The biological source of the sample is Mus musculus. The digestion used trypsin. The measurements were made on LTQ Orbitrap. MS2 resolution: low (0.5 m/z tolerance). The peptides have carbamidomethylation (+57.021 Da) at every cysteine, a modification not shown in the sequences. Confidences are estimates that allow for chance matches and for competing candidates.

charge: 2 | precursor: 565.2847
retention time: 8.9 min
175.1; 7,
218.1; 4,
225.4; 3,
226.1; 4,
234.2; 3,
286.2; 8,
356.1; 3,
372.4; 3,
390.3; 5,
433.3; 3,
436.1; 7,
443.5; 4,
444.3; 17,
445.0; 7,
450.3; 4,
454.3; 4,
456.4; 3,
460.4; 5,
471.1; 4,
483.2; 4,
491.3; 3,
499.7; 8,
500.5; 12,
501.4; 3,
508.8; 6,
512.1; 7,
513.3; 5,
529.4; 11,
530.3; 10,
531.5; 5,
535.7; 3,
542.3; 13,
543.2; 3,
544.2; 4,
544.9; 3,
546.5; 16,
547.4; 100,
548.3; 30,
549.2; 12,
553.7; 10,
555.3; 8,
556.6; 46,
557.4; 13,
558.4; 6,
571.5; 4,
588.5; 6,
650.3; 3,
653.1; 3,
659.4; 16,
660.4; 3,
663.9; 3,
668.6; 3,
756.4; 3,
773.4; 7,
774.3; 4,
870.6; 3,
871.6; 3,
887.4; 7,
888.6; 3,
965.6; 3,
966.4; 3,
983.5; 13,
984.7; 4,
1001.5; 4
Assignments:
mz,ion
556.6,p-H2O++
444.3,y8++
659.4,y6
542.3,b5
983.5,b9
773.4,y7
508.8,y9++
460.4,y4
984.7,b9 isotope
471.1,b4
454.3,b4-NH3
774.3,y7 isotope
870.6,y8-NH3
966.4,b9-NH3
660.4,y6 isotope
543.2,b5 isotope
First choice: [+42.0106]-AENNAQNKAK
Estimated confidence: secure, 99%
Modified residues: acetylation on the N-terminus
Monoisotopic mass: 1128.5523 Da
Intensity explained: 29%
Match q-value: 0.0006
Protein match: Motile sperm domain-containing protein 2 (Mospd2, Q9CWP6)
Residues: 2-11
Protein's organism: Mus musculus
Neutral mass: 1128.555 Da
Residues the ladder does not order: N7-A9